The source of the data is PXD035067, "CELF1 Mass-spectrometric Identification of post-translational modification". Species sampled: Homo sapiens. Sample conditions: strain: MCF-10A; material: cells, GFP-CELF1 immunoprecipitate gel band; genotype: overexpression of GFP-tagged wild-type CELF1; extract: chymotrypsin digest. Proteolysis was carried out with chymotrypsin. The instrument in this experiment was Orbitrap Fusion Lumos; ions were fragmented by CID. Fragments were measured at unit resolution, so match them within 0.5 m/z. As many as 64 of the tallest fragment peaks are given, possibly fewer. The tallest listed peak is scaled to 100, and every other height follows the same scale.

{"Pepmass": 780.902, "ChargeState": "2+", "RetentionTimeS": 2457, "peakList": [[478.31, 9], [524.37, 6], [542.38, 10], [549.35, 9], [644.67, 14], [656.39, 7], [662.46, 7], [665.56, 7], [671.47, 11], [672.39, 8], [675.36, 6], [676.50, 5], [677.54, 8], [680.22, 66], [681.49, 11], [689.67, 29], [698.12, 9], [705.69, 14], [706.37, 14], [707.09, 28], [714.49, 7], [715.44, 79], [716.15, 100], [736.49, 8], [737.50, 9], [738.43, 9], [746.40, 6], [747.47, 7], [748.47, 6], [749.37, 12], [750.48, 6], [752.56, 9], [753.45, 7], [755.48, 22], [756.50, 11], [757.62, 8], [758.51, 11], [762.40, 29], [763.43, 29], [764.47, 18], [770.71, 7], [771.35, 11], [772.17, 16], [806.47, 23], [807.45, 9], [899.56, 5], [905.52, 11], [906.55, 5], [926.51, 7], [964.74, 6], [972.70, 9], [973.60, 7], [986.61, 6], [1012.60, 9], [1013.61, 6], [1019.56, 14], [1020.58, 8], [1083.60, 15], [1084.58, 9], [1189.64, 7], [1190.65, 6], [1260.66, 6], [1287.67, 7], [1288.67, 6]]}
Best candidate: AGATAGLNVGSLAGM[Oxidation]AAL - 99%
Molecular formula: C65H113N19O23S | Theoretical neutral mass: 1559.7977 Da | Backbone bonds with an ion: 10 of 17 | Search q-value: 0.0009 | Protein: CUGBP Elav-like family member 1 (CELF1, Q92879) | Species: Homo sapiens | Residues the ladder does not order: A1-T4, G6-L7, G14-M15, A16-L18
Explained peaks: [(478.31, "y5"), (524.37, "b7-H2O"), (542.38, "b7"), (549.35, "y6"), (656.39, "b8"), (662.46, "y7"), (737.50, "b9-H2O"), (738.43, "b9-NH3"), (749.37, "y8"), (750.48, "y8 isotope"), (755.48, "b9"), (756.50, "b9 isotope"), (772.17, "p-H2O^2+"), (806.47, "y9"), (807.45, "y9 isotope"), (899.56, "b11"), (905.52, "y10"), (906.55, "y10 isotope"), (1012.60, "b12"), (1013.61, "b12 isotope"), (1019.56, "y11"), (1020.58, "y11 isotope"), (1083.60, "b13"), (1084.58, "b13 isotope"), (1189.64, "y13"), (1190.65, "y13 isotope"), (1260.66, "y14"), (1287.67, "b15"), (1288.67, "b15 isotope")]